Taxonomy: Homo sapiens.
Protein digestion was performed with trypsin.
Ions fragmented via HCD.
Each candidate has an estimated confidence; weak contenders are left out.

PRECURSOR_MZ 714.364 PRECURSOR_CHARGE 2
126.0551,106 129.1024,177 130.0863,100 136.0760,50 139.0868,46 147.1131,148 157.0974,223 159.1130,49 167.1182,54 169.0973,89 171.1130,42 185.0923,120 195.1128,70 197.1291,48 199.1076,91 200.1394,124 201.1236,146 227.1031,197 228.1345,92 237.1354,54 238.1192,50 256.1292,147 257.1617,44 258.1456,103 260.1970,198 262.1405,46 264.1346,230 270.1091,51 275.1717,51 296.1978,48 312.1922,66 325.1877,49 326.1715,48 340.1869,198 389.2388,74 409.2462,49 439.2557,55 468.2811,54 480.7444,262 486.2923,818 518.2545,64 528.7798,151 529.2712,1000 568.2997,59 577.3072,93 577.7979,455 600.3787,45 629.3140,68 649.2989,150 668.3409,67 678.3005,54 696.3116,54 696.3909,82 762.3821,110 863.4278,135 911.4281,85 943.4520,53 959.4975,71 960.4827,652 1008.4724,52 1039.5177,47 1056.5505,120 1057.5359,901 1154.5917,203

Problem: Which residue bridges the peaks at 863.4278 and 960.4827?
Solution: They sit 97.0549 apart, and that matches proline (P) (residue mass 97.0528).

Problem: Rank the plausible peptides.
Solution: VSSPPPTIMQQN[Deamidated]K (95%)

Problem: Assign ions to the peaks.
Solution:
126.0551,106 [?] 129.1024,177 [y1-18] 130.0863,100 [y1-17] 136.0760,50 [?] 139.0868,46 [?] 147.1131,148 [y1] 157.0974,223 [int(SP-28)] 159.1130,49 [a2] 167.1182,54 [int(PP-28)] 169.0973,89 [b2-18] 171.1130,42 [int(PT-28)] 185.0923,120 [int(SP)] 195.1128,70 [int(PP)] 197.1291,48 [?] 199.1076,91 [int(PT)] 200.1394,124 [?] 201.1236,146 [?] 227.1031,197 [?] 228.1345,92 [?] 237.1354,54 [?] 238.1192,50 [?] 256.1292,147 [b3-18] 257.1617,44 [?] 258.1456,103 [?] 260.1970,198 [?] 262.1405,46 [y2] 264.1346,230 [?] 270.1091,51 [?] 275.1717,51 [?] 296.1978,48 [?] 312.1922,66 [int(PTI)] 325.1877,49 [?] 326.1715,48 [?] 340.1869,198 [?] 389.2388,74 [?] 409.2462,49 [int(PPTI)] 439.2557,55 [?] 468.2811,54 [?] 480.7444,262 [y8(2+)] 486.2923,818 [?] 518.2545,64 [y4] 528.7798,151 [?] 529.2712,1000 [y9(2+)] 568.2997,59 [?] 577.3072,93 [?] 577.7979,455 [y10(2+)] 600.3787,45 [?] 629.3140,68 [?] 649.2989,150 [y5] 668.3409,67 [int(PPTIMQ)] 678.3005,54 [?] 696.3116,54 [?] 696.3909,82 [?] 762.3821,110 [y6] 863.4278,135 [y7] 911.4281,85 [?] 943.4520,53 [y8-17] 959.4975,71 [?] 960.4827,652 [y8] 1008.4724,52 [?] 1039.5177,47 [y9-18] 1056.5505,120 [?] 1057.5359,901 [y9] 1154.5917,203 [y10]